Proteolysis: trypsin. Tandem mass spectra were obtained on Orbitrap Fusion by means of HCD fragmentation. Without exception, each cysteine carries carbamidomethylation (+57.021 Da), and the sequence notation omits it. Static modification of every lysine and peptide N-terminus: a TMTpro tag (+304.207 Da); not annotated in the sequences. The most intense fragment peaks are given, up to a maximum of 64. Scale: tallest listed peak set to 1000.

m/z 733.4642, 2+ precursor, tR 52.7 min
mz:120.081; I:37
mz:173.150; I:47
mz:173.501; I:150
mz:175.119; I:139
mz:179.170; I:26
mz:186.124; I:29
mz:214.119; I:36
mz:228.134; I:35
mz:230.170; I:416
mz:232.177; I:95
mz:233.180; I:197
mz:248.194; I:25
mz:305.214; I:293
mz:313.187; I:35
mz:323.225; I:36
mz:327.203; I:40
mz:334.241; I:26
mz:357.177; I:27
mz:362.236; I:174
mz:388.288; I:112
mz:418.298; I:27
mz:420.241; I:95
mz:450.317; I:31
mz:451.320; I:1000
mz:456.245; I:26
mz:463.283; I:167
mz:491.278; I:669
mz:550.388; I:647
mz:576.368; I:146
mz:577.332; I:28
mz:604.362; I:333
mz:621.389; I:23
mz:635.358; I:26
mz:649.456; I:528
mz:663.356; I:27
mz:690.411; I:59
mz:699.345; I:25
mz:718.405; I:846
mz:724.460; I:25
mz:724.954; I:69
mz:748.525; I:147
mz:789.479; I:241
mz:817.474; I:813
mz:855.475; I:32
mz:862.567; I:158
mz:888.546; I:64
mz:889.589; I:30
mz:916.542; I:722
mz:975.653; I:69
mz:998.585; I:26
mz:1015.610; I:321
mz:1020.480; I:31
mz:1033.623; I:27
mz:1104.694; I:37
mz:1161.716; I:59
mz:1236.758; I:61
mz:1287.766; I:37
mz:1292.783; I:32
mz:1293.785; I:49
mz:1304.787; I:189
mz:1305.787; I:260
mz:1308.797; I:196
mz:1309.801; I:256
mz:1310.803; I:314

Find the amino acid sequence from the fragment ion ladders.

A precursor at m/z 733.4642 with charge 2+ means a neutral mass of 1464.914 Da.

y series, C-terminal residue first, counted from water plus a proton (19.018):
y1 451.320: +432.302 = K(+304.21)
y2 550.388: +99.068 = V
y3 649.456: +99.068 = V
y4 748.525: +99.069 = V
y5 862.567: +114.042 = N
y6 975.653: +113.086 = L/I
y7 1104.694: +129.041 = E
From the final y ion to the full peptide (MH+): 361.23 = G with the terminal +304.21

Take a proton (1.007) as the start and read the b series from the N-terminus:
b1 362.236: +361.229 = G with the terminal +304.21
b2 491.278: +129.042 = E
b3 604.362: +113.084 = L/I
b4 718.405: +114.043 = N
b5 817.474: +99.069 = V
b6 916.542: +99.068 = V
b7 1015.610: +99.068 = V
Taking water and the last b ion from MH+ leaves 432.30 = K(+304.21)

Peptide matched to the spectrum: GEINVVVK, computed mass 1464.916 Da. The masses do not tell L from I, so that choice is not read from the ladders.

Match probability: 0.99
Labelled peaks: internal-NV-CO 186.124 | internal-NV 214.119 | internal-IN 228.134 | whole tag 305.214 | internal-NVV 313.187 | internal-INV 327.203 | a1 334.241 | internal-EIN 357.177 | b1 362.236 | y1 451.320 | internal-EINV 456.245 | a2 463.283 | b2 491.278 | y2 550.388 | a3 576.368 | b3 604.362 | y3 649.456 | a4 690.411 | b4 718.405 | parent-H2O^2 724.460 | parent-NH3^2 724.954 | y4 748.525 | a5 789.479 | b5 817.474 | y5 862.567 | a6 888.546 | b6 916.542 | y6 975.653 | b7-NH3 998.585 | b7 1015.610 | y7 1104.694